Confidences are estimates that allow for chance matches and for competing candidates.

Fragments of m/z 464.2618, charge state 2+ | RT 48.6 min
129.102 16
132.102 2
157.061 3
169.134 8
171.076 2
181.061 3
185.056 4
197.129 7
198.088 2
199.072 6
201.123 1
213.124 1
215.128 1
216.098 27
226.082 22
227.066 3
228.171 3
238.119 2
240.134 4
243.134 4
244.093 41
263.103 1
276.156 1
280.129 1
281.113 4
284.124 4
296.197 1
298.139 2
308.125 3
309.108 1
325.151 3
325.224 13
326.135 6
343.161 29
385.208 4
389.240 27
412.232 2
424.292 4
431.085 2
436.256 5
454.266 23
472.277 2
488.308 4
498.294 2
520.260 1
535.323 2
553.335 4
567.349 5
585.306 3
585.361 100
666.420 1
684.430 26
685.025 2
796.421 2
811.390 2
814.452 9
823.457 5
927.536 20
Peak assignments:
132.102: y1+
169.134: int VP-CO
197.129: int VP
216.098: a2+
226.082: b2-H2O+
227.066: b2-NH3+
228.171: int VK
243.134: y2-H2O+
244.093: b2+
296.197: int VPV
325.151: b3-H2O+
325.224: int PVK
326.135: b3-NH3+
343.161: b3+
389.240: y3+
424.292: int VPVK
454.266: int PVKE
488.308: y4+
567.349: y5-H2O+
585.361: y5+
666.420: y6-H2O+
684.430: y6+
796.421: b7+
Assignment: NEVPVKEL [99%]
PTMs: none
Formula: C41H70N10O14
Monoisotopic mass: 926.5073 Da
Backbone bonds with an ion: 5 of 7
Source protein: Leucine-rich repeat-containing protein 59 (LRRC59, Q96AG4)
Position in protein: 28-35
Measured neutral mass: 926.509 Da
Order not fixed by the main ion series: N1-E2, K6-E7

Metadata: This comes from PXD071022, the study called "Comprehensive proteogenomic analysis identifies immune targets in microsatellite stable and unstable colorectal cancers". Biological source: Homo sapiens. Experimental condition: material: primary tumor tissue (colon); clinical group: colorectal adenocarcinoma; extract: HLA class I peptides (W6/32 immunoprecipitation). The peptides were measured without protease digestion. Which instrument? Orbitrap Ascend.